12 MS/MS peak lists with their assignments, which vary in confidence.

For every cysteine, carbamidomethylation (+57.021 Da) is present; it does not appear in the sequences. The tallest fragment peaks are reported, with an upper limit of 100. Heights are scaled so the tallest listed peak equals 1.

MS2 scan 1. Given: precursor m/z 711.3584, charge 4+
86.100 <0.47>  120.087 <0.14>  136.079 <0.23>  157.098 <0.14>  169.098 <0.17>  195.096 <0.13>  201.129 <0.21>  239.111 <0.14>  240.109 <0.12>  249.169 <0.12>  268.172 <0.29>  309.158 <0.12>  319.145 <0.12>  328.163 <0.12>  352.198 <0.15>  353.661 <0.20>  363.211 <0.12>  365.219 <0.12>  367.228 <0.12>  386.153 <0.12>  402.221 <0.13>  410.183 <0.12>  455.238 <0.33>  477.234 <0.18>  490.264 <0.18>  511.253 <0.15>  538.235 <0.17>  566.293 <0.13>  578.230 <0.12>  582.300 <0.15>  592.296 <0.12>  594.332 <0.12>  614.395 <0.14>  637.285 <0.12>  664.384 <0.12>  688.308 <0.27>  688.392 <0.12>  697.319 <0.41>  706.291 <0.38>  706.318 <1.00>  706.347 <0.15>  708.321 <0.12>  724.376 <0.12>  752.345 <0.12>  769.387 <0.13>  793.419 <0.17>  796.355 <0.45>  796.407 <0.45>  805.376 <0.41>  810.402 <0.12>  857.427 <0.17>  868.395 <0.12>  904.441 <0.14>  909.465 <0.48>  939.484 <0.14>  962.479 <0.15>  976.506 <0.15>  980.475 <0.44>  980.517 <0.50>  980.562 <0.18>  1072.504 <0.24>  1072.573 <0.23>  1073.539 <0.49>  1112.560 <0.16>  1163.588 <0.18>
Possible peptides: {"THLSEEVLAMLSASSTLPAVVPAGCSSK": "fairly high"}
Monoisotopic mass: 2841.4252 Da | Residues the ladder does not order: T1-H2, S4-E6, V7-L8, M10-A19, P22-A23, G24-K28
Labelled peaks: b2+ 239.111 | b3+ 352.198 | y7++ 353.661 | b8++ 455.238 | y5+ 538.235 | y7-H2O+ 688.308 | b6+ 697.319 | y7+ 706.318 | y8+ 805.376 | y9+ 904.441 | b8+ 909.465 | b9-H2O+ 962.479 | b9+ 980.517

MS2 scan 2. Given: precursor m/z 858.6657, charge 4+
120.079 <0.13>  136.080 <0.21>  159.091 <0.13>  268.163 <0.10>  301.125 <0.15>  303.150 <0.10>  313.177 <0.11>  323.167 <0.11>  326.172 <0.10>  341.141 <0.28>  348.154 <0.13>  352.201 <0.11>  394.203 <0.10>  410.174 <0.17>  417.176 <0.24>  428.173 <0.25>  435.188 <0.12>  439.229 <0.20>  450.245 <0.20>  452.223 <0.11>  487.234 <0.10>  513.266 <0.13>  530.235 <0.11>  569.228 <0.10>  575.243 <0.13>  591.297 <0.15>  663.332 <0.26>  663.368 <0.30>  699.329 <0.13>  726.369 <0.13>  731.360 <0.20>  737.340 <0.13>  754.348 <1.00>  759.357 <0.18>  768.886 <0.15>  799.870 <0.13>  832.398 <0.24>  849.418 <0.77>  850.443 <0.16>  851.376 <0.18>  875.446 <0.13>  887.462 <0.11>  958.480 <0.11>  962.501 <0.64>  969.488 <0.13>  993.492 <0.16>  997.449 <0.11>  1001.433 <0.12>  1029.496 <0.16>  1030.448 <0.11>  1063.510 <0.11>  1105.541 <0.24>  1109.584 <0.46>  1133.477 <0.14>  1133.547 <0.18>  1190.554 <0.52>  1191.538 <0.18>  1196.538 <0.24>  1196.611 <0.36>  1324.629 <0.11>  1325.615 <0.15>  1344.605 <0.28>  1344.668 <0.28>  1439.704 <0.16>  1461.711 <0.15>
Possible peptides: {"[+42.0106]-AAYSYRPGPGAGPGPAAGAALPDQSFLWNVFQR": "fairly high"}
Monoisotopic mass: 3430.6847 Da | Residues the ladder does not order: A1-Y3, Y5-R6, P7-A11, P13-L21, D23-Q24, F26-V30, F31-R33
Labelled peaks: imm(F) 120.079 | imm(W) 159.091 | internal LPD 326.172 | b3+ 348.154 | b4-H2O+ 417.176 | internal PDQS 428.173 | b4+ 435.188 | internal PAAGAA 439.229 | y3+ 450.245 | internal PDQSF 575.243 | b6+ 754.348 | y12++ 768.886 | y6-NH3+ 832.398 | y15-H2O++ 887.462 | a11+ 1105.541 | y8+ 1109.584 | b11+ 1133.547 | b12+ 1190.554 | y9+ 1196.611 | y11+ 1439.704

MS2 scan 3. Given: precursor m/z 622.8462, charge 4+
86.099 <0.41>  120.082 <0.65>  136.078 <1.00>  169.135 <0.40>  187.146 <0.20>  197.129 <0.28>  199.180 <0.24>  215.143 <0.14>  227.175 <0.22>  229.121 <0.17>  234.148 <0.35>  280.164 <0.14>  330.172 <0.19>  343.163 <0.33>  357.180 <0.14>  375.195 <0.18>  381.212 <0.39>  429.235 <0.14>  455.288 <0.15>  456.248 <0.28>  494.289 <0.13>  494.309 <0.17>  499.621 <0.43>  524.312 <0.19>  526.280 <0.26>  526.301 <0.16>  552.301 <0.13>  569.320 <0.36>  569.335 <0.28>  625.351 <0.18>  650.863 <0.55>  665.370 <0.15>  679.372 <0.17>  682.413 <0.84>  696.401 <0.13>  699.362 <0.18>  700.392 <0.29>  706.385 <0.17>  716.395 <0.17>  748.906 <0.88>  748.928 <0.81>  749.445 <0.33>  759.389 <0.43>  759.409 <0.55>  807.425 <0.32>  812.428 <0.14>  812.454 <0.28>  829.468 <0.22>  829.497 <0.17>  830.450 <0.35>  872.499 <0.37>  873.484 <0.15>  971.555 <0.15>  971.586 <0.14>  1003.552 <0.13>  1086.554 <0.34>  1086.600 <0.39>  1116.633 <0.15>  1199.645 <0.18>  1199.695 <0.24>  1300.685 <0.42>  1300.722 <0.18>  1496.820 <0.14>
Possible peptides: {"IIVENLFYPVTLDVLHQIFSK": "high"}
Monoisotopic mass: 2487.3777 Da | Residues the ladder does not order: V3-E4, H16-Q17, S20-K21
Labelled peaks: imm(L/I) 86.099 | imm(F) 120.082 | imm(Y) 136.078 | internal PV-CO 169.135 | internal PV 197.129 | a2+ 199.180 | b2+ 227.175 | y2+ 234.148 | internal VEN 343.163 | y3+ 381.212 | internal VTLD 429.235 | b4+ 455.288 | internal IVEN 456.248 | y4+ 494.289 | y13+++ 499.621 | internal HQIF 526.280 | b5-NH3+ 552.301 | b5+ 569.335 | internal PVTLDV 625.351 | y11++ 650.863 | b6+ 682.413 | y12++ 700.392 | y13++ 748.928 | y6+ 759.409 | b7-NH3+ 812.454 | b7+ 829.468 | y14++ 830.450 | y7+ 872.499 | y8+ 971.555 | y9+ 1086.600 | y10+ 1199.695 | y11+ 1300.722 | y13+ 1496.820

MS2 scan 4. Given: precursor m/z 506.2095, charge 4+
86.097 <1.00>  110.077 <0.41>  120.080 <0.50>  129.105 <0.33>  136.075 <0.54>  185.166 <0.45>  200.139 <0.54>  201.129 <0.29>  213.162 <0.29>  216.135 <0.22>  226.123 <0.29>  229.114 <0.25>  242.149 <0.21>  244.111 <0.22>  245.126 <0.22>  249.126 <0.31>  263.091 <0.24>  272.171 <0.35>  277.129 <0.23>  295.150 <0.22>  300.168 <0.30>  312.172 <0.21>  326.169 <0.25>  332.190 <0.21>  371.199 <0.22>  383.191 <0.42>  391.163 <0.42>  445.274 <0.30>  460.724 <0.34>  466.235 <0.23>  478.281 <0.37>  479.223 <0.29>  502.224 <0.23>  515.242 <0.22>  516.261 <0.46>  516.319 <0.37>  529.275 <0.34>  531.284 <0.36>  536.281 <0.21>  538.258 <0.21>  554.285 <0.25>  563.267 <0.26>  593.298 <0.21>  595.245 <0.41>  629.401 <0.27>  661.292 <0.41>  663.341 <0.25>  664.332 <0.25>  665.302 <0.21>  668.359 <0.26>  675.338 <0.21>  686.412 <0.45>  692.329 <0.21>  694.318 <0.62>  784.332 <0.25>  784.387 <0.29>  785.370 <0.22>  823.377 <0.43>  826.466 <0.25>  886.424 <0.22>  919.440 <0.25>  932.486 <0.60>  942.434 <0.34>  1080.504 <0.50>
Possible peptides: {"FENVNGYTNCCFGFHR": "fairly high"}
Monoisotopic mass: 2020.8309 Da | Residues the ladder does not order: F1-N3, V4-G6, Y7-C10, G13-F14, H15-R16
Labelled peaks: imm(F) 120.080 | imm(Y) 136.075 | a2+ 249.126 | y2-NH3+ 295.150 | y2+ 312.172 | b3+ 391.163 | y4+ 516.261 | b6+ 661.292 | y5+ 663.341 | y6+ 823.377

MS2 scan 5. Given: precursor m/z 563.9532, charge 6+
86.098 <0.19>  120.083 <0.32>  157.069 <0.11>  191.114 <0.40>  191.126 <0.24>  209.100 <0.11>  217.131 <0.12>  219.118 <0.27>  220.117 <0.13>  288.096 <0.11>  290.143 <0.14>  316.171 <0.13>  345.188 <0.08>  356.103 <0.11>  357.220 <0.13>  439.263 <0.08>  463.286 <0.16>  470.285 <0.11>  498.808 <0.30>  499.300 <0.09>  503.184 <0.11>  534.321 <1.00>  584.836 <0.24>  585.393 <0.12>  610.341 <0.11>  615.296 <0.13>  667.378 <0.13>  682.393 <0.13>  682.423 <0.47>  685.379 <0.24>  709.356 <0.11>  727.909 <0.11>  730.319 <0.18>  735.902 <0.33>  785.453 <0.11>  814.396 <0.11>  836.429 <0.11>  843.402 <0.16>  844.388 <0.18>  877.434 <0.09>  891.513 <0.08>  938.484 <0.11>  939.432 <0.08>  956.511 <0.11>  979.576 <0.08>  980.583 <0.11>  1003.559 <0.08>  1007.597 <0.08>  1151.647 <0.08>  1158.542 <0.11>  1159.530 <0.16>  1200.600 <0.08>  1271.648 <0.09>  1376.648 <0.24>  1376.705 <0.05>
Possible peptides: {"AFAMIIDKLEEDINSSMTNSTAASRPPVTLR": "fairly high"}
Monoisotopic mass: 3377.6959 Da | Residues the ladder does not order: A1-L9, E10-M17, N19-S20, S24-R25, P26-R31
Labelled peaks: imm(L/I) 86.098 | imm(F) 120.083 | a2+ 191.114 | internal AMI 316.171 | y8++ 463.286 | y9++ 498.808 | y10++ 534.321 | y11++ 584.836 | y6+ 682.423 | y13++ 685.379 | y14++ 735.902 | y16-NH3++ 836.429 | y9-NH3+ 979.576 | b9+ 1003.559 | y11-NH3+ 1151.647

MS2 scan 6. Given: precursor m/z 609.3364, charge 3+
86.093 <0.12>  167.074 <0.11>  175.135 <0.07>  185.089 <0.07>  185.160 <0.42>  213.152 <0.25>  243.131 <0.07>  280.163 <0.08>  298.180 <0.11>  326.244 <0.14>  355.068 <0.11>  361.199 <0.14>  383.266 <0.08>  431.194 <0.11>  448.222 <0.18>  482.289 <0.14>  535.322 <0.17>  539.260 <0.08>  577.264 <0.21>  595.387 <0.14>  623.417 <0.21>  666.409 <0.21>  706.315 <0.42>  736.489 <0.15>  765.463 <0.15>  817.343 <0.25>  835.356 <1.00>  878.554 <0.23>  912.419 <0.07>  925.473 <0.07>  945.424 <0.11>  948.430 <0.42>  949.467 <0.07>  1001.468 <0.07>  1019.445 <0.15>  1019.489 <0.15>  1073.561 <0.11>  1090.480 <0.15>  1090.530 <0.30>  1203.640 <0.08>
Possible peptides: {"LVLPSLLAALEEESWR": "high"}
Monoisotopic mass: 1824.9985 Da | Residues the ladder does not order: L1-L3, P4-L6, W15-R16
Labelled peaks: b3+ 326.244 | y2+ 361.199 | y3+ 448.222 | y4+ 577.264 | b6+ 623.417 | y5+ 706.315 | b7+ 736.489 | y6-H2O+ 817.343 | y6+ 835.356 | b9+ 878.554 | y7+ 948.430 | y8-H2O+ 1001.468 | y8+ 1019.489 | y9+ 1090.530

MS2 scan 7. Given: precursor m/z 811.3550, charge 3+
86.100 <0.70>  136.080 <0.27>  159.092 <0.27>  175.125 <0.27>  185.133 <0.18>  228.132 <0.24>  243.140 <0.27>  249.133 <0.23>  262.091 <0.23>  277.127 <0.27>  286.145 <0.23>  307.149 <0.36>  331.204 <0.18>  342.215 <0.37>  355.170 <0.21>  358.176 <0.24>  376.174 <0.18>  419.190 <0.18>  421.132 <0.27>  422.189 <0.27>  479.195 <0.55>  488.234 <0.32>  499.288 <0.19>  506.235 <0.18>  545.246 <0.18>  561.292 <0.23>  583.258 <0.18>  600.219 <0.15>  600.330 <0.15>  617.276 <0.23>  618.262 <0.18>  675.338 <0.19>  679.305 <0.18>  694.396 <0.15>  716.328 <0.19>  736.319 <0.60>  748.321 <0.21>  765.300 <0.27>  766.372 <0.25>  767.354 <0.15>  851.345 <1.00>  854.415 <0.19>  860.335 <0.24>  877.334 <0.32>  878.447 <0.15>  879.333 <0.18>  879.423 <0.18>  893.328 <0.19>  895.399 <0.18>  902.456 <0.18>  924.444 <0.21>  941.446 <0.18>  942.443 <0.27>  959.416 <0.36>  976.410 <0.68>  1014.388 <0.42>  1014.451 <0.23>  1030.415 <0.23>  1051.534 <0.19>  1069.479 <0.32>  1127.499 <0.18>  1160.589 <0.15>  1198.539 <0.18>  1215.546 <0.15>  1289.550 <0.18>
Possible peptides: {"NLQTCM[+15.9949]EVLEALYDGSLGDCK": "fairly high"}
Monoisotopic mass: 2431.0705 Da | Residues the ladder does not order: N1-L2, Q3-C5, M6-E10, L12-Y13, S16-L17, G18-D19, C20-K21
Labelled peaks: b2+ 228.132 | y2+ 307.149 | y4+ 479.195 | b5+ 617.276 | y6+ 679.305 | y7+ 736.319 | y8+ 851.345 | y10+ 1127.499 | y11+ 1198.539

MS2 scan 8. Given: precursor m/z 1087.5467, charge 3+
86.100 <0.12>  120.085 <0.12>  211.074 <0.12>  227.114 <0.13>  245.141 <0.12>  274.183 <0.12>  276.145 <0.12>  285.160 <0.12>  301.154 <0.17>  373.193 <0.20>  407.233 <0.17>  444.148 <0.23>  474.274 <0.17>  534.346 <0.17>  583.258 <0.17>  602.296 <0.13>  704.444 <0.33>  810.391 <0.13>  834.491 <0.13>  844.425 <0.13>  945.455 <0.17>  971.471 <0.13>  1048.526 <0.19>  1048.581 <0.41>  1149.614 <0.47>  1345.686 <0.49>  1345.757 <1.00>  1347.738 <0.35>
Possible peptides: {"GLPFSAGPTDVLGFLGPECPVTGGTEGLLFVR": "low"}
Labelled peaks: y2+ 274.183 | y4+ 534.346 | internal PECPV 583.258 | y6+ 704.444 | y10+ 1048.581 | y11+ 1149.614 | y13+ 1345.757

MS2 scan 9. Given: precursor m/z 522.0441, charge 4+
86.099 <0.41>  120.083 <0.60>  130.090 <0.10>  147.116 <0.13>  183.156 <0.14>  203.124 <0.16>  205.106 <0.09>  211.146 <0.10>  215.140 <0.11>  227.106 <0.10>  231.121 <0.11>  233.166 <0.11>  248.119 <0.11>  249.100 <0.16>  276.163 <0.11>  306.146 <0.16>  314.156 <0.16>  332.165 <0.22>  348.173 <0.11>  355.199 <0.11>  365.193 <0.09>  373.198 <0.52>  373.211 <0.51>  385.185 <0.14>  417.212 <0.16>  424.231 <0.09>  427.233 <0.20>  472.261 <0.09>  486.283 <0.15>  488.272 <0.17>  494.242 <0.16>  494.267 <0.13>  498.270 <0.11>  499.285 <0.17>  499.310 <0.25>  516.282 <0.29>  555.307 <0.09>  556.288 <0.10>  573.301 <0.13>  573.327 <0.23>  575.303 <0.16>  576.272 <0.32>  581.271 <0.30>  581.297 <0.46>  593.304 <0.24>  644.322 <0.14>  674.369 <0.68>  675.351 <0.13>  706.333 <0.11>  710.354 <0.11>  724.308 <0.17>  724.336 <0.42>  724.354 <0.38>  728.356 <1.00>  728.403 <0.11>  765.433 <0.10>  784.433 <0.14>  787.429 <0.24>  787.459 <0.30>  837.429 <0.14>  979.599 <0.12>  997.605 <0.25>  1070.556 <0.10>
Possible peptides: {"VMTIAPGLFGTPLLTSLPEK": "fairly high"}
Monoisotopic mass: 2084.1591 Da | Residues the ladder does not order: V1-M2, I4-A5, P6-T11, P12-L13, P18-K20
Labelled peaks: imm(L/I) 86.099 | imm(F) 120.083 | a2+ 203.124 | internal PL 211.146 | internal TI 215.140 | internal PE 227.106 | b2+ 231.121 | internal FGT 306.146 | b3-H2O+ 314.156 | b3+ 332.165 | y3-H2O+ 355.199 | y3+ 373.211 | b4-H2O+ 427.233 | internal PGLFG 472.261 | y4+ 486.283 | b5-H2O+ 498.270 | y9++ 499.310 | b5+ 516.282 | y5-H2O+ 555.307 | y5-NH3+ 556.288 | y5+ 573.327 | y6+ 674.369 | y14-NH3++ 728.403 | b8-H2O+ 765.433 | y7+ 787.459 | y9-H2O+ 979.599 | y9+ 997.605 | b11-H2O+ 1070.556

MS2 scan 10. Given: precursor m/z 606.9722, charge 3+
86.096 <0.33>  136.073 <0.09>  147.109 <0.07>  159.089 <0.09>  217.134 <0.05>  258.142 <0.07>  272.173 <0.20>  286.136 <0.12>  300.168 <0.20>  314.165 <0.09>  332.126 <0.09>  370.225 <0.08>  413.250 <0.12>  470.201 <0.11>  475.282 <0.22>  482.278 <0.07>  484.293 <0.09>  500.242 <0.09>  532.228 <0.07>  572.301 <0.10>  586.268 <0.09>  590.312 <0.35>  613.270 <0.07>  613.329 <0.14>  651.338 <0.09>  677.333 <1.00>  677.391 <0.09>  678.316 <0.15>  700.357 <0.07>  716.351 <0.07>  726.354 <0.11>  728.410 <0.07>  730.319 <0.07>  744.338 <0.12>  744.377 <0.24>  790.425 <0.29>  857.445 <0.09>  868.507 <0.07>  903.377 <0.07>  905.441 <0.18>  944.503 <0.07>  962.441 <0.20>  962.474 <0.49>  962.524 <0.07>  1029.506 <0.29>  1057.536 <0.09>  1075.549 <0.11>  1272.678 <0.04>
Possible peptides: {"WLLAEMLGDLSDSQLK": "high"}
Monoisotopic mass: 1817.9233 Da | Residues the ladder does not order: W1-L2, S13-L15
Labelled peaks: imm(L/I) 86.096 | y1+ 147.109 | imm(W) 159.089 | a2+ 272.173 | internal LGD 286.136 | b2+ 300.168 | internal AEM 332.126 | b3+ 413.250 | y4+ 475.282 | b4+ 484.293 | y5-H2O+ 572.301 | y5+ 590.312 | b5+ 613.329 | y6+ 677.333 | b6-H2O+ 726.354 | b6+ 744.377 | y7+ 790.425 | b7+ 857.445 | y8+ 905.441 | y9+ 962.474 | b9+ 1029.506 | y10-H2O+ 1057.536 | y10+ 1075.549

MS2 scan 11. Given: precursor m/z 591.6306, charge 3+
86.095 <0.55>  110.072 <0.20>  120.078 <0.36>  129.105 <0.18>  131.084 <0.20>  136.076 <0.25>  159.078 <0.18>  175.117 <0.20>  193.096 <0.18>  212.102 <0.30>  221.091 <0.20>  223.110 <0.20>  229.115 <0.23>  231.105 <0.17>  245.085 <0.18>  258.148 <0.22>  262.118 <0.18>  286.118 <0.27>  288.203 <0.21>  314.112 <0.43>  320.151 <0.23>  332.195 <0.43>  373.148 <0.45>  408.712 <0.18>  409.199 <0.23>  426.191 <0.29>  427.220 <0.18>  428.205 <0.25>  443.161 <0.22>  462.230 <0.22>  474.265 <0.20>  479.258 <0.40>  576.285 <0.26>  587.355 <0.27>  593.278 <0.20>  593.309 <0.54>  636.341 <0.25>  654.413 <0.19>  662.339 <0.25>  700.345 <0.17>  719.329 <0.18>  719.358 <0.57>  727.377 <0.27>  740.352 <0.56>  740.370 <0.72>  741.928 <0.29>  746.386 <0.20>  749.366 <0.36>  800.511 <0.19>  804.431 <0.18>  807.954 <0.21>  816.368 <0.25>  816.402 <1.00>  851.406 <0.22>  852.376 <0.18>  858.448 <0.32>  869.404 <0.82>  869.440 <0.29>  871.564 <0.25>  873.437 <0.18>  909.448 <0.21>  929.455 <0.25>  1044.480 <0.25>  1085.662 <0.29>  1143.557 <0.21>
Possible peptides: {"GYVVPNVDLPPLCSSR": "fairly high"}
Monoisotopic mass: 1771.8927 Da | Residues the ladder does not order: V4-L9, P11-S15
Labelled peaks: imm(L/I) 86.095 | imm(Y) 136.076 | y1+ 175.117 | a2+ 193.096 | b2+ 221.091 | y7++ 408.712 | y6+ 719.358 | y13++ 727.377 | y7+ 816.402 | y15++ 858.448

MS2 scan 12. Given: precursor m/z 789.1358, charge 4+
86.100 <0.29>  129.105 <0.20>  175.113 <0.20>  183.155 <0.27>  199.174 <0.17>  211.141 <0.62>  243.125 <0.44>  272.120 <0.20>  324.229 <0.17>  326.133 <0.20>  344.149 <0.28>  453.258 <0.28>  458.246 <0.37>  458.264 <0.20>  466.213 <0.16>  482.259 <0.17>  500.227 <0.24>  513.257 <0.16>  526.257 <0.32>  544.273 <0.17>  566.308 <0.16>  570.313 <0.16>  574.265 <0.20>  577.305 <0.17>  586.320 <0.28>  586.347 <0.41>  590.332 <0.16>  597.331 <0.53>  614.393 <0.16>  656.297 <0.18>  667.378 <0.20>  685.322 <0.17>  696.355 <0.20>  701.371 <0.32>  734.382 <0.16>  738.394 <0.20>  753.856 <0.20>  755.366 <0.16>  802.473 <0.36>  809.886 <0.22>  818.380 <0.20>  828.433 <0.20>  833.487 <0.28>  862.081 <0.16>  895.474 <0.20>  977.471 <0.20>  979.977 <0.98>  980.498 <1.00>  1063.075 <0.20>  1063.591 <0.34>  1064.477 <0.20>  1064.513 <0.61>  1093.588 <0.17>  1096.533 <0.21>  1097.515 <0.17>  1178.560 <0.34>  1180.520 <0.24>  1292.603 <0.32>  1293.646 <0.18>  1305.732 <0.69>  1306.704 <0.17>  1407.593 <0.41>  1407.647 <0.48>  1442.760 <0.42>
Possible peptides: {"GVDLDAPGSINGVPLLEVDLDSFEDKPWR": "fairly high"}
Monoisotopic mass: 3152.5666 Da | Residues the ladder does not order: G1-D3, L4-D5, A6-G12, P14-L16, L20-D21, F23-E24, P27-R29
Labelled peaks: b3+ 272.120 | y3+ 458.246 | b5+ 500.227 | internal PGSING 526.257 | y4+ 586.347 | y5+ 701.371 | y12++ 753.856 | y13-NH3++ 809.886 | y13++ 818.380 | y7+ 977.471 | y16++ 979.977 | y8+ 1064.513 | b12+ 1096.533 | b13-NH3+ 1178.560 | y10+ 1292.603 | y11+ 1407.647

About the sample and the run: Species sampled: Homo sapiens. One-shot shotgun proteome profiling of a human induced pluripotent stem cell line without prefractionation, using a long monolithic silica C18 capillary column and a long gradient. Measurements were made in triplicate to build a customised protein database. The proteins underwent trypsin digestion. The spectra were recorded on TripleTOF 5600.